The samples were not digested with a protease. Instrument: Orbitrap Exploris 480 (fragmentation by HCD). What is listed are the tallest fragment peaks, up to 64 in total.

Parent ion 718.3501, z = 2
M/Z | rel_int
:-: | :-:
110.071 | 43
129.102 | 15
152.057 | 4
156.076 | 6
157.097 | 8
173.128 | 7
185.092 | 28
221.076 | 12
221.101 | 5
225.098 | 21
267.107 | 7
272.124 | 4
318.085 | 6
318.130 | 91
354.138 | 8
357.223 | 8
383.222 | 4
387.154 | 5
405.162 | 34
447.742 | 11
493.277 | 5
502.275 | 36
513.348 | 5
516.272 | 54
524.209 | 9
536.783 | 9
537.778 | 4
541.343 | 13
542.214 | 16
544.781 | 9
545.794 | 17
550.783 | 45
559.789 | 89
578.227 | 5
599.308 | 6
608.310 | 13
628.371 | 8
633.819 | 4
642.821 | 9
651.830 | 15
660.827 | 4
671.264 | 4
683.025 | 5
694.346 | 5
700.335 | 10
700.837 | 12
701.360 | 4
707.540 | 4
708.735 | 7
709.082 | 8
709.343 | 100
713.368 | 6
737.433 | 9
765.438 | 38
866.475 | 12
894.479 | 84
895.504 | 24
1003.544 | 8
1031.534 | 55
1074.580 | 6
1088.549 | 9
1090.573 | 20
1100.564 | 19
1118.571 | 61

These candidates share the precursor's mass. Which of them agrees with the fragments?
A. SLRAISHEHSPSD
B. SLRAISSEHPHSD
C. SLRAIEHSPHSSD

(A)

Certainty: almost certain
Annotated peaks: 110.071 imm. H; 157.097 SP-CO internal; 173.128 a2; 185.092 SP internal; 221.076 y2; 225.098 SH internal; 267.107 HE internal; 272.124 SPS internal; 318.130 y3; 354.138 SHE internal; 357.223 b3; 383.222 b7²⁺; 387.154 y4-H2O; 405.162 y4; 447.742 b8²⁺; 513.348 a5; 516.272 b9²⁺; 524.209 y5-H2O; 541.343 b5; 542.214 y5; 550.783 b10-H2O²⁺; 559.789 b10²⁺; 599.308 b11-H2O²⁺; 608.310 b11²⁺; 628.371 b6; 642.821 b12-H2O²⁺; 651.830 b12²⁺; 671.264 y6; 709.343 p-H2O²⁺; 765.438 b7; 894.479 b8; 1003.544 a9; 1031.534 b9; 1090.573 a10; 1100.564 b10-H2O; 1118.571 b10